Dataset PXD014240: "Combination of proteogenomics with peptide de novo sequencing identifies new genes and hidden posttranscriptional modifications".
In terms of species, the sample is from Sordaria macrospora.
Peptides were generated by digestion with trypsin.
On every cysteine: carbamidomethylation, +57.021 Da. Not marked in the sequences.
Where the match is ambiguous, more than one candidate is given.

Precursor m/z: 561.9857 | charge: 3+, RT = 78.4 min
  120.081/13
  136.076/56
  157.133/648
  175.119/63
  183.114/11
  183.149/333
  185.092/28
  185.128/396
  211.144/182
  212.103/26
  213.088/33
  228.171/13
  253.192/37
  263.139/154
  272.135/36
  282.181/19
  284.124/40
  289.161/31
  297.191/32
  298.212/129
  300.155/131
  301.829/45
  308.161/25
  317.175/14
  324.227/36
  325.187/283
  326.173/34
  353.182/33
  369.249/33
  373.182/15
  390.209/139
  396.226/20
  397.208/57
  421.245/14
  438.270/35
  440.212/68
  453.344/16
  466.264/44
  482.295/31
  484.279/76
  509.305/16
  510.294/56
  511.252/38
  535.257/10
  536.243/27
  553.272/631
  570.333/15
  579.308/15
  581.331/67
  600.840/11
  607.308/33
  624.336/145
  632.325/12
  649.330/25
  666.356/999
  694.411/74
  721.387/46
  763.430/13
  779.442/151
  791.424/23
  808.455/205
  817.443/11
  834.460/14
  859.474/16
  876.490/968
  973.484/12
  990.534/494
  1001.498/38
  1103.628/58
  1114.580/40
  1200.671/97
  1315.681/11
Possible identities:
1. AILADPINPLLYTNR 99%
Formula: C77H126N20O22 | Theoretical neutral mass: 1682.9356 Da | Mass error: -0.2 ppm | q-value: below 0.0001 | From protein: E3 ubiquitin-protein ligase CHIP (SMACR_01151, A0A8S8ZLR8) | Protein positions: 32-46 | Stretches of unproven order: A1-I2
Fragment assignments: 666.36 -> y5; 876.49 -> y7; 157.13 -> a2; 553.27 -> y4; 990.53 -> y8; 185.13 -> b2; 183.15 -> int. PI-CO; 325.19 -> int. PIN; 808.46 -> b8; 211.14 -> int. PI; 779.44 -> y6; 390.21 -> y3; 300.16 -> int. LAD; 298.21 -> b3; 1200.67 -> y10; 484.28 -> b5; 694.41 -> b7; 440.21 -> int. DPIN; 581.33 -> b6; 175.12 -> y1; 1103.63 -> y9; 397.21 -> int. LADP; 136.08 -> immonium Y; 466.26 -> b5-H2O; 284.12 -> int. ADP; 272.14 -> y2-NH3; 324.23 -> int. PLL; 438.27 -> int. INPL; 326.17 -> int. DPI; 369.25 -> b4; 213.09 -> int. DP; 289.16 -> y2; 185.09 -> int. DP-CO; 536.24 -> y4-NH3; 212.10 -> int. NP; 649.33 -> y5-NH3; 791.42 -> b8-NH3; 859.47 -> y7-NH3; 373.18 -> y3-NH3; 600.84 -> y10(2+); 535.26 -> y4-H2O